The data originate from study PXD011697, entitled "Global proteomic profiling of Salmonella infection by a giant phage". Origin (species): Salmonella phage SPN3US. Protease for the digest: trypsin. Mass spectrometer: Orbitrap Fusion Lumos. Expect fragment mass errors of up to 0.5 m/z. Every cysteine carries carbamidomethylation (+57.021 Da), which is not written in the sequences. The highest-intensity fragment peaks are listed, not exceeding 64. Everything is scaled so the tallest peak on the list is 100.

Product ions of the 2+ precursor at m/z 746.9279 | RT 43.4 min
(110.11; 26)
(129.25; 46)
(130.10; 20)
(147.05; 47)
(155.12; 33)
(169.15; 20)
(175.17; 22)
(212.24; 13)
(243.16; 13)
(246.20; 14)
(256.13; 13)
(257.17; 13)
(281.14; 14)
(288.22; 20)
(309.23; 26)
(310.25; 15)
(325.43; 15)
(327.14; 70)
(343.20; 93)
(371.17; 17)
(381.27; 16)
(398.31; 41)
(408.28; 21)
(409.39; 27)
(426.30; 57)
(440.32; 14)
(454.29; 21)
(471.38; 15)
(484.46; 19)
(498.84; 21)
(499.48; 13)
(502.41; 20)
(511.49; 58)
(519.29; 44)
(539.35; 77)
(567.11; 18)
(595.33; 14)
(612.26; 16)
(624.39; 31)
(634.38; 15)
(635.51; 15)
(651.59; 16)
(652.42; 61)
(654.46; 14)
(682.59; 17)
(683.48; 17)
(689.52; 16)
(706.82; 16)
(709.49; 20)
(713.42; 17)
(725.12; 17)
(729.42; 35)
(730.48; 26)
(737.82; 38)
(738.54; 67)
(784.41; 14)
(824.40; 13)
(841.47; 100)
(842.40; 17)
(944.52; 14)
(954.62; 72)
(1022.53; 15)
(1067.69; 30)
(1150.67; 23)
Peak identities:
y1 +K: 147.05
y2 +V: 246.20
y3 +P: 343.20
y4 +Q: 471.38
y6 +NQ: 713.42
y7 +A: 784.41
y8 +G: 841.47
y9 +I: 954.62
y10 +I: 1067.69
b1 +[Delta:H(2)C(2)]-K: 155.12
b2 +G: 212.24
b3 +D: 327.14
b4 +V: 426.30
b5 +I: 539.35
b6 +I: 652.42
b7 +G: 709.49
b10 +ANQ: 1022.53
b11 +Q: 1150.67
y4-NH3: 454.29
y8-NH3: 824.40
b3-H2O: 309.23
b4-H2O: 408.28
b6-H2O: 634.38
a6 or b12 2+: 624.39
p-H2O 2+: 737.82
y8 13C: 842.40
Likeliest peptide: [Delta:H(2)C(2)]-KGDVIIGANQQPVK - good, 85%
Modifications: an acetaldehyde adduct on the N-terminus; Monoisotopic mass: 1491.8409 Da; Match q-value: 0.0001; Order not shown by the fragments: N9-Q10